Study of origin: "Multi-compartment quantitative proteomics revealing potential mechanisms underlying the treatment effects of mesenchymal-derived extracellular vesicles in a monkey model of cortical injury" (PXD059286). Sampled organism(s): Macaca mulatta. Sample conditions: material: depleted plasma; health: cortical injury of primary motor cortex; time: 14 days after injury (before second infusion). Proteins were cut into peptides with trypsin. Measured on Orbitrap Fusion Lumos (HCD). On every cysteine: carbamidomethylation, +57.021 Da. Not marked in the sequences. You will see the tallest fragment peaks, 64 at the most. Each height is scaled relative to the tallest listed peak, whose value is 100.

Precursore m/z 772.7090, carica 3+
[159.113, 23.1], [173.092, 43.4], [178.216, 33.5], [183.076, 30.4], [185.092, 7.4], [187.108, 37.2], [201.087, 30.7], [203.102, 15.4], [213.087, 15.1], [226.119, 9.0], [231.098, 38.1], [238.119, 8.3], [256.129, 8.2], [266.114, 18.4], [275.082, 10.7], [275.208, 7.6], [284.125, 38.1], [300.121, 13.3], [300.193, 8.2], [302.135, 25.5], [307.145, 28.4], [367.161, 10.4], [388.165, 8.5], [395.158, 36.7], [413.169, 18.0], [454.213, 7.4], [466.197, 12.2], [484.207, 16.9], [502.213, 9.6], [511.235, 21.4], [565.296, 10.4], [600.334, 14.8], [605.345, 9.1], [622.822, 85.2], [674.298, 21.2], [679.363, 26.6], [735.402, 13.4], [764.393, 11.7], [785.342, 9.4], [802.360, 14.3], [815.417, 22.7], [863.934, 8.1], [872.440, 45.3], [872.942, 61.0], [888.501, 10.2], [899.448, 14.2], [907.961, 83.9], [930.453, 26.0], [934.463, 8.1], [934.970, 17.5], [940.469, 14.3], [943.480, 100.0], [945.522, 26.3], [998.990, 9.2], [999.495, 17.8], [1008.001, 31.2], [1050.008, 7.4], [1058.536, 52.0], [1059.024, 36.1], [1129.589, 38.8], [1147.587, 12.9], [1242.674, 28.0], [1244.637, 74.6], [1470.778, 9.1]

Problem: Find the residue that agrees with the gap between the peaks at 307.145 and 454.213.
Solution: Gap: 147.068 | Match: phenylalanine (F) | Residue mass: 147.068

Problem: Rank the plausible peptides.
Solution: EATEAANCNLLAKKQYGFCK
ID confidence: confident, 99%

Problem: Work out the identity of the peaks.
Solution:
943.480: y16^2+
907.961: y15^2+
872.942: y14^2+ isotope
872.440: y14^2+
173.092: a2
1129.589: y9
284.125: b3-H2O
231.098: internal TE
1008.001: y17^2+
201.087: b2
183.076: b2-H2O
307.145: y2
1242.674: y10
930.453: y7
302.135: b3
815.417: y13^2+
511.235: y4
674.298: y5
413.169: b4-H2O
999.495: y17-H2O^2+ isotope
934.970: y16-NH3^2+
484.207: b5-H2O
203.102: internal TE-CO
213.087: internal TE-H2O
802.360: y6
899.448: y15-NH3^2+
735.402: y12^2+
275.082: internal NC
565.296: y9^2+
502.213: b5
998.990: y17-H2O^2+
388.165: internal CNL
863.934: y14-NH3^2+
454.213: y3
1050.008: y18-NH3^2+